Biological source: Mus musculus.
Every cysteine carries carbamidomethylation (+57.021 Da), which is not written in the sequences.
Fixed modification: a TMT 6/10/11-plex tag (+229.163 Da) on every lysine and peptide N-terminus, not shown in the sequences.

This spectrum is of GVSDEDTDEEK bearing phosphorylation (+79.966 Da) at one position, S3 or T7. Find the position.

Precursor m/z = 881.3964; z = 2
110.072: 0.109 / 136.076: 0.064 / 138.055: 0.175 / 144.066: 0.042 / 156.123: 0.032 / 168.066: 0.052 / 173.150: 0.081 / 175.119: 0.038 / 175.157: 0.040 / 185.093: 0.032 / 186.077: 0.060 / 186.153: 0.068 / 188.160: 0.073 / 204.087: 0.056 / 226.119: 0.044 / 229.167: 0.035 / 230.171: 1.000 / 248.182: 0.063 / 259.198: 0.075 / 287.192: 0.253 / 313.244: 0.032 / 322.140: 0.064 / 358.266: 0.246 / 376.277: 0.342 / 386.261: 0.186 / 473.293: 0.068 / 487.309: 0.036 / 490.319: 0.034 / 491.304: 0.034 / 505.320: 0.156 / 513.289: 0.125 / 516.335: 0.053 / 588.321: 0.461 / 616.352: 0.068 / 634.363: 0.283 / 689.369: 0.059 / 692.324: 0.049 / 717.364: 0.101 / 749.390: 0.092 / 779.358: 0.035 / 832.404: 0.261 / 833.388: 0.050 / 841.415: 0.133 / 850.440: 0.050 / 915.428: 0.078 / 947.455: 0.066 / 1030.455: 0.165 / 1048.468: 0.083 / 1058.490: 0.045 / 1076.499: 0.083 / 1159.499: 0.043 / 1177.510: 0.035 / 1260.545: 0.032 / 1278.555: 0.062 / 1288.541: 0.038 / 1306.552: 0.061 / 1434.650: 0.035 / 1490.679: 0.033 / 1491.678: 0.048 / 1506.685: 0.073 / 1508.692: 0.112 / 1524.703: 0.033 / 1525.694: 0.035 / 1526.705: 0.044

b3 at 473.293, b4 at 588.321 and b5 at 717.364 can be explained by T7 but not by S3. site: T7 | peptide: GVSDEDT[+79.9663]DEEK.

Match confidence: high, 99%
Assigned peaks:
376.277: y1
505.320: y2
634.363: y3
749.390: y4
287.192: b1
386.261: b2
473.293: b3
588.321: b4
717.364: b5
487.309: y2-18
616.352: y3-18
947.455: y6-98
1076.499: y7-98
1278.555: y9-98
915.428: b7-98
1030.455: b8-98
1159.499: b9-98
1288.541: b10-98
259.198: a1
358.266: a2
689.369: a5
230.171: intact tag